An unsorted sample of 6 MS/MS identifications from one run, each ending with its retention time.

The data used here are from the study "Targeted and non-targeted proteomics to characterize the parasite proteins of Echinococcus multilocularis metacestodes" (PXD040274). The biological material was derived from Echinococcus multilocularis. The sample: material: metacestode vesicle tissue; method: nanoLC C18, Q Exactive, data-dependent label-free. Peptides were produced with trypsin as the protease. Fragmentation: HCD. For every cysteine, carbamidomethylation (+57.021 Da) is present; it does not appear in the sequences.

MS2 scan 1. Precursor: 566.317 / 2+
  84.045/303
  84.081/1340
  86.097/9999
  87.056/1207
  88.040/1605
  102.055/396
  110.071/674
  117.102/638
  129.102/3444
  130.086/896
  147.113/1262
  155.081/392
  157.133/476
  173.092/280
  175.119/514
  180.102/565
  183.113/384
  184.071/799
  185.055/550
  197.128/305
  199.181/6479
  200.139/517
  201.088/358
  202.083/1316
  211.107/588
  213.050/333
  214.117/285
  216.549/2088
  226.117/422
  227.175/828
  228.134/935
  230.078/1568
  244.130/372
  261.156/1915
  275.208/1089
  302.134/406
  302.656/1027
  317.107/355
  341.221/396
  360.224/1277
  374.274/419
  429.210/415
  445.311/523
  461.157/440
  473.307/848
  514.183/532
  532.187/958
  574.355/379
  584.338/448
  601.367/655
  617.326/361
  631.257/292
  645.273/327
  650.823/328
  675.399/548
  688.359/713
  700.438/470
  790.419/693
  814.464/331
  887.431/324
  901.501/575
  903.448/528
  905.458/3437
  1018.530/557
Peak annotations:
86.097,Imm-L/I
199.181,a2
129.102,y1-H2O
905.458,y8
88.040,Imm-D
84.081,Imm-K-NH3
147.113,y1
275.208,y2
130.086,y1-NH3
227.175,b2
790.419,y7
1018.530,y9
675.399,y6
445.311,y4
374.274,y3
302.134,int TEA
102.055,Imm-E
574.355,y5
201.088,int EA
887.431,y8-H2O
84.045,Imm-E-H2O
173.092,int EA-CO
Assignment: LIDDTEAVKK (very high)
Eluted at 16.9 min

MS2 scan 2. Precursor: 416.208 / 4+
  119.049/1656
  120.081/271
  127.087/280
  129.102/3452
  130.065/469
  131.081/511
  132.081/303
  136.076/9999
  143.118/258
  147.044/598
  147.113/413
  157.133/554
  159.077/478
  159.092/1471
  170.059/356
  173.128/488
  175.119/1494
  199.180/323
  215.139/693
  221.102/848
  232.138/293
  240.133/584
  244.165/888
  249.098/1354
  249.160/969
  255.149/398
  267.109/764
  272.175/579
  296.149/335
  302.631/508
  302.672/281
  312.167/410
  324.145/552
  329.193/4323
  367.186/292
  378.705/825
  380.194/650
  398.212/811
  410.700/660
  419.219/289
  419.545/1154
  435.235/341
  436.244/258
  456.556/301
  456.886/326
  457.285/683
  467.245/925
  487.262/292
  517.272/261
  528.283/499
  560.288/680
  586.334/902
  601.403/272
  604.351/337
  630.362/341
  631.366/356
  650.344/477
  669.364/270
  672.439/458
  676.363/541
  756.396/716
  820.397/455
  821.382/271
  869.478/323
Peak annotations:
136.076,Imm-Y
329.193,y3
175.119,y1
159.092,Imm-W
249.098,int EH-H2O
419.545,y10³⁺
249.160,a2
467.245,y8²⁺
586.334,y5
378.705,y7-CH4SO²⁺
267.109,int EH
756.396,y7-CH4SO
457.285,y4
560.288,y9²⁺
410.700,y7²⁺
380.194,int LEH
324.145,int HW
528.283,y9-CH4SO²⁺
820.397,y7
312.167,y3-NH3
296.149,int HW-CO
869.478,y8-CH4SO
232.138,y2
367.186,y6²⁺
669.364,y6-CH4SO
Assignment: YLEHWLSM(+15.99)EKPGR (very high)
Eluted at 26.2 min

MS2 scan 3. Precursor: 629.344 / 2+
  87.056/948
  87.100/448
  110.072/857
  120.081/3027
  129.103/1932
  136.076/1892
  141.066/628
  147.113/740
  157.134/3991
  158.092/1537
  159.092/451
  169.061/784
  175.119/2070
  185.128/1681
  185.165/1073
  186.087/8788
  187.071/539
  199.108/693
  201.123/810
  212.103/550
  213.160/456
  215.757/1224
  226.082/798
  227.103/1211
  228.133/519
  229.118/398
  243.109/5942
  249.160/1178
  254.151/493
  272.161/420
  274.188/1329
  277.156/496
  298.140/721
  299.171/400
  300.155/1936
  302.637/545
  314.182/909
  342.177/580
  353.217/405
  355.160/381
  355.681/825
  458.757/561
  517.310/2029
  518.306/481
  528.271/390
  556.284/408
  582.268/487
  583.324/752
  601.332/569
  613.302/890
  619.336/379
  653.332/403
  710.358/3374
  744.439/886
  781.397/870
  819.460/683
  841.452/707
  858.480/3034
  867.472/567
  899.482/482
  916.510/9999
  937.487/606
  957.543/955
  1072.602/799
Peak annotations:
916.510,y8
186.087,b2
243.109,b3
175.119,y1
158.092,a2
87.056,a1
314.182,a4
201.123,int SL
1072.602,y10
226.082,b3-NH3
169.061,b2-NH3
819.460,y7
342.177,b4
601.332,y5-H2O
458.757,y8²⁺
228.133,int AGV
254.151,int GVP
899.482,y8-NH3
619.336,y5
Assignment: NAGVPSLTELTR (very high)
Eluted at 31.9 min

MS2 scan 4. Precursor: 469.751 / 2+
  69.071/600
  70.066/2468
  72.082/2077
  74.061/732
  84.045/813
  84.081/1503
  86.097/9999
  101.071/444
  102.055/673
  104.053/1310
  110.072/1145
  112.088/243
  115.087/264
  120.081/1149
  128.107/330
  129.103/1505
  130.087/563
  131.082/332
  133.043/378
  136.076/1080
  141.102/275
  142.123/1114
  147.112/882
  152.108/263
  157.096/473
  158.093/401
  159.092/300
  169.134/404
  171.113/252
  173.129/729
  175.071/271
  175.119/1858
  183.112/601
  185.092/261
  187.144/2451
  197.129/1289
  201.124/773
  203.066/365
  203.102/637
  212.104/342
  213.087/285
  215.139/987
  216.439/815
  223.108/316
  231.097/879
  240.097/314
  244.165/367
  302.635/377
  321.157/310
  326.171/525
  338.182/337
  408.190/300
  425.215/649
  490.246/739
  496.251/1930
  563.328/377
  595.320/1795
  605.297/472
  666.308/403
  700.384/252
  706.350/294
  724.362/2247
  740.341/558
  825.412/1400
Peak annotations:
86.097,Imm-L/I
187.144,a2
724.362,y6
72.082,Imm-V
496.251,y4
175.119,y1
595.320,y5
825.412,y7
197.129,b2-H2O
136.076,Imm-Y
215.139,b2
231.097,int TE
84.045,Imm-E-H2O
74.061,Imm-T
102.055,Imm-E
425.215,y3
203.102,int TE-CO
326.171,b3-H2O
158.093,y1-NH3
338.182,y2
321.157,y2-NH3
408.190,y3-NH3
706.350,y6-H2O
213.087,int TE-H2O
171.113,int VA
112.088,Imm-R-NH3
Assignment: ITEVASYR (very high)
Eluted at 18.7 min

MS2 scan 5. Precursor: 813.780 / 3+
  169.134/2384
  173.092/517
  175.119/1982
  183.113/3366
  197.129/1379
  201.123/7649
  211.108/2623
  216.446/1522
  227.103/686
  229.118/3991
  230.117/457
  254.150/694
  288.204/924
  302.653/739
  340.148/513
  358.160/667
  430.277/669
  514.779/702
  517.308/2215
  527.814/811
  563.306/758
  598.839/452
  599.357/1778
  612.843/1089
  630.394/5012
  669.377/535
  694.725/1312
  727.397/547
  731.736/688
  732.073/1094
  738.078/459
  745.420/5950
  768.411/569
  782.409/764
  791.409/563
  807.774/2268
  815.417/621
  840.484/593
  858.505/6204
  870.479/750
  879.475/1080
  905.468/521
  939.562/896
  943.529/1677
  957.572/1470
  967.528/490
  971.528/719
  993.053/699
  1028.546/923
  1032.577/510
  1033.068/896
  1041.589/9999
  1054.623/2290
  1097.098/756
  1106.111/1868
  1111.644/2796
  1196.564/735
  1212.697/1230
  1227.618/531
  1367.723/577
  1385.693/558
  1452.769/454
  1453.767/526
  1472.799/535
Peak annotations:
1041.589,y19²⁺
201.123,a2
858.505,y8
745.420,y7
630.394,y6
229.118,b2
1111.644,y11
211.108,b2-H2O
169.134,int PV-CO
1054.623,y10
807.774,p-H2O³⁺
517.308,y5
175.119,y1
1106.111,y20²⁺
943.529,y17²⁺
957.572,y9
197.129,int PV
694.725,y19³⁺
1212.697,y12
879.475,y16²⁺
288.204,y2
1033.068,y19-NH3²⁺
939.562,y9-H2O
527.814,y10²⁺
782.409,b14-H2O²⁺
1097.098,y20-H2O²⁺
870.479,y16-H2O²⁺
993.053,y18²⁺
254.150,int GPV
227.103,int EP
430.277,y4
358.160,b3
840.484,y8-H2O
791.409,b14²⁺
1385.693,b12
1472.799,y14
1227.618,b10
905.468,b16²⁺
340.148,b3-H2O
1032.577,y19-H2O²⁺
967.528,b8
Assignment: EVEPVKREPYTGPVIDLSAALR (very high)
Eluted at 36.1 min

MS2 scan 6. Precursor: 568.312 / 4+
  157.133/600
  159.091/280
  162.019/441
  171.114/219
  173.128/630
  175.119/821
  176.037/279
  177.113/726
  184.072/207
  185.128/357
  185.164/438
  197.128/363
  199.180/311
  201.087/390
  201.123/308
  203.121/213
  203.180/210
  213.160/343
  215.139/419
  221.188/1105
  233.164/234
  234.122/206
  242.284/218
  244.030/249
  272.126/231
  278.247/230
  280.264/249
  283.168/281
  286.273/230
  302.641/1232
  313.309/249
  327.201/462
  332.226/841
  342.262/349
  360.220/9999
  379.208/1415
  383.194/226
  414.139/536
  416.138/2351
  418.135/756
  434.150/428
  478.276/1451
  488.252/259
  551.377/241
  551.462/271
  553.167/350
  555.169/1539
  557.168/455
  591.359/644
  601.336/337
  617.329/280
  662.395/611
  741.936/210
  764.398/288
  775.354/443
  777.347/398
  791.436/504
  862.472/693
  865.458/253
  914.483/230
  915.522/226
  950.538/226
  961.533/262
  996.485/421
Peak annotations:
478.276,y4
379.208,y3
175.119,y1
862.472,y8
591.359,y5
662.395,y6
791.436,y7
996.485,b8
601.336,b5
764.398,b6
488.252,b4
Assignment: KMDLIYTMVITVAEALVGFR (very high)
Eluted at 53.3 min